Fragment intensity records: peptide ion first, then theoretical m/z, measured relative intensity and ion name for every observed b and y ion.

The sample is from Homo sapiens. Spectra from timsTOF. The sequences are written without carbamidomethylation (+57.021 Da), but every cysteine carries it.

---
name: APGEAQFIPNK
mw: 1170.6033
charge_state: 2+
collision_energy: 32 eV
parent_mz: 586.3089
x: [226.119, 261.156, 355.161, 358.208, 426.198, 471.293, 554.257, 618.361, 701.325, 746.420, 814.409, 817.457, 911.462, 1003.521, 1025.505]
ab: [44, 42, 37, 100, 47, 48, 22, 15, 47, 17, 44, 14, 22, 47, 19]
label: ["b3", "y2", "b4", "y3", "b5", "y4", "b6", "y5", "b7", "y6", "b8", "y7", "b9", "y9", "b10"]

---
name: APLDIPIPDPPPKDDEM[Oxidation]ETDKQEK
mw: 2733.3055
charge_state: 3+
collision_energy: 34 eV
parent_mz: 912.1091
x: [397.208, 510.292, 577.256, 607.345, 720.429, 853.383, 901.909, 932.509, 1113.018]
ab: [25, 100, 74, 49, 31, 81, 88, 31, 27]
label: ["b4", "b5", "y9^2+", "b6", "b7", "y14^2+", "y15^2+", "b9", "y19^2+"]

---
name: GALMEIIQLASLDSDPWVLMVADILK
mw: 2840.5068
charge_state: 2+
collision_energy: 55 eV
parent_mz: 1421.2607
x: [502.233, 559.345, 615.317, 658.413, 728.401, 789.454, 856.460, 902.538, 969.544, 1001.606, 1040.581, 1127.613]
ab: [55, 100, 41, 88, 94, 32, 50, 94, 60, 33, 45, 85]
label: ["b5", "y5", "b6", "y6", "b7", "y7", "b8", "y8", "b9", "y9", "b10", "b11"]

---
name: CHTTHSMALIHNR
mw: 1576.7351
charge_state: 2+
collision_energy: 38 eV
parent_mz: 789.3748
x: [289.162, 298.097, 399.145, 426.221, 500.192, 539.305, 637.251, 652.389, 723.426, 724.283, 854.466, 855.324, 926.361, 941.499, 1039.445, 1078.557, 1152.529, 1179.605, 1280.653, 1289.588, 1403.631]
ab: [67, 94, 56, 88, 78, 35, 32, 55, 50, 100, 48, 27, 59, 36, 95, 61, 39, 50, 46, 68, 44]
label: ["y2", "b2", "b3", "y3", "b4", "y4", "b5", "y5", "y6", "b6", "y7", "b7", "b8", "y8", "b9", "y9", "b10", "y10", "y11", "b11", "b12"]

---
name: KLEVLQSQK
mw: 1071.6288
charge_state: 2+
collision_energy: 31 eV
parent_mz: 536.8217
x: [242.186, 275.171, 362.203, 371.229, 470.297, 490.262, 583.381, 603.346, 702.414, 711.440, 798.472, 831.457, 926.531, 944.541]
ab: [32, 5, 32, 11, 21, 33, 30, 83, 9, 15, 12, 100, 11, 72]
label: ["b2", "y2", "y3", "b3", "b4", "y4", "b5", "y5", "y6", "b6", "b7", "y7", "b8", "y8"]

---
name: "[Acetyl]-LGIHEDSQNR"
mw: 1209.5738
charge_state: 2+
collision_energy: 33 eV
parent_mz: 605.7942
x: [326.207, 463.266, 504.252, 592.309, 619.279, 707.336, 748.322, 794.368, 885.381, 922.427, 998.465, 1055.486]
ab: [18, 25, 43, 30, 25, 16, 100, 9, 21, 12, 16, 17]
label: ["b3", "b4", "y4", "b5", "y5", "b6", "y6", "b7", "y7", "b8", "y8", "y9"]